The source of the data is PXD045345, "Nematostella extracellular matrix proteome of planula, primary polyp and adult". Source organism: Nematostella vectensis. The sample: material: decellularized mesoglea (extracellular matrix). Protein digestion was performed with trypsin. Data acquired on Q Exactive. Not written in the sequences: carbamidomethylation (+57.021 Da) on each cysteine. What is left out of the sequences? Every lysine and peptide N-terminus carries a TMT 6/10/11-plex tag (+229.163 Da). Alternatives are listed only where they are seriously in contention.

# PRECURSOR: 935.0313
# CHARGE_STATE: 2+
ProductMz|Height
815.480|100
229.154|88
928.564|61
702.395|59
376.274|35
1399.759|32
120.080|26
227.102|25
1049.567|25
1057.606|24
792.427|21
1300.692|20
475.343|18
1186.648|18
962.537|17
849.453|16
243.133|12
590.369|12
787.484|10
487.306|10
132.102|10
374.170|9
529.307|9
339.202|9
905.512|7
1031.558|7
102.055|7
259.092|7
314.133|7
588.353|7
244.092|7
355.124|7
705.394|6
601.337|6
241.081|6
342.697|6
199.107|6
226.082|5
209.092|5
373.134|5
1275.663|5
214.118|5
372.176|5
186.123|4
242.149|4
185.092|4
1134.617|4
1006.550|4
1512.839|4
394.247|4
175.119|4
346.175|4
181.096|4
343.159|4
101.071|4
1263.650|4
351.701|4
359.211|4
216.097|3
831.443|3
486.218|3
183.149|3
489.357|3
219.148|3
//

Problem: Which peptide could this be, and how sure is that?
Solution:
1. GTVTNILEENVLQPL (prob. 0.99)

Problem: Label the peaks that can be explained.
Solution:
132.102 y1
229.154 y2
487.306 b3
588.353 b4
702.395 b5
815.480 b6
928.564 b7
1057.606 b8
1186.648 b9
1300.692 b10
1399.759 b11
1512.839 b12
339.202 y3-H2O
787.484 a6
186.123 internal NV-CO
214.118 internal NV
216.097 internal TN
226.082 internal EN-H2O
241.081 internal EE-H2O
242.149 internal LQ
243.133 internal LE
244.092 internal EN
259.092 internal EE
343.159 internal ENV
355.124 internal EEN-H2O
372.176 internal LEE
373.134 internal EEN
486.218 internal LEEN
101.071 immonium Q
102.055 immonium E

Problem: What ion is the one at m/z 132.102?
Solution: The annotation at m/z 132.102 is y1, which stands for the last residue (L), charge 1+.

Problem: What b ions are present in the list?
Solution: b3, b4, b5, b6, b7, b8, b9, b10, b11 and b12.

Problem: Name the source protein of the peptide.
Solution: T-complex protein 1 subunit delta (NEMVEDRAFT_v1g176357, A7T288), residues 445 to 459.

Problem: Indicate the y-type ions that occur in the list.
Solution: y1 and y2.